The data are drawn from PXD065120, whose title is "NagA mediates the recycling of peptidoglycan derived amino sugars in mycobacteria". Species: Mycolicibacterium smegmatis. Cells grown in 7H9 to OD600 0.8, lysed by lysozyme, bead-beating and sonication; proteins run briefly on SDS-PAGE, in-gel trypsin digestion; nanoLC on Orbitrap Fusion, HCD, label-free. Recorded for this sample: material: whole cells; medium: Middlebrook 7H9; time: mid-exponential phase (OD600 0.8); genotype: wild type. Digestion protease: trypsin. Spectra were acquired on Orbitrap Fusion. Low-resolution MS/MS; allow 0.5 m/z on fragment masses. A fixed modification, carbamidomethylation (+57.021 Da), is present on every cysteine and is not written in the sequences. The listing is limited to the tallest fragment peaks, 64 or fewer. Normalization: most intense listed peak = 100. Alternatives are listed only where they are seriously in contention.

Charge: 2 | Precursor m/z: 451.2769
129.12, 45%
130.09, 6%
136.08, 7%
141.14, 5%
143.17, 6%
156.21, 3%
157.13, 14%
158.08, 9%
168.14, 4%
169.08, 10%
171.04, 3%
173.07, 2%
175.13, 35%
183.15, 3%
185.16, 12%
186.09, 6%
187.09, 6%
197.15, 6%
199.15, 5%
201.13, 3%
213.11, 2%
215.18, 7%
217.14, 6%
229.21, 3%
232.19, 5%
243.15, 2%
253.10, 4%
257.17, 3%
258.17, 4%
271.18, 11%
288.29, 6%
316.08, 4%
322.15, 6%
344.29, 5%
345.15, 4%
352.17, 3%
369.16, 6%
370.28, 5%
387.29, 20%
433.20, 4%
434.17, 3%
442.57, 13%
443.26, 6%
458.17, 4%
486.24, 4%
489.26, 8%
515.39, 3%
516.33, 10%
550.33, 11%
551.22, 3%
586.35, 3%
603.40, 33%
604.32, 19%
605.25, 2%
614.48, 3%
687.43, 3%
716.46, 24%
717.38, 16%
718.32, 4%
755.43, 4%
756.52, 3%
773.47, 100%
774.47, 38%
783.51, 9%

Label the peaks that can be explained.
ion	m/z
y1 +R	175.13
y2 +L	288.29
y3 +V	387.29
y4 +E	516.33
y5 +S	603.40
y6 +L	716.46
y7 +G	773.47
b5	515.39
b6 +V	614.48
y1-H2O	157.13
y7-H2O	755.43
b2-H2O	168.14
b2-NH3	169.08
a3 or y2-NH3	271.18
p-H2O++	442.57
y7 13C	774.47

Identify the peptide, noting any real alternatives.
KGLSEVLR
Est. probability: 0.99
Runners-up: n/a

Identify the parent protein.
Thiamine pyrophosphate enzyme-like TPP-binding protein (MSMEI_4527, I7GCM1), residues 202 to 209 (other genes whose proteins hold it: 1).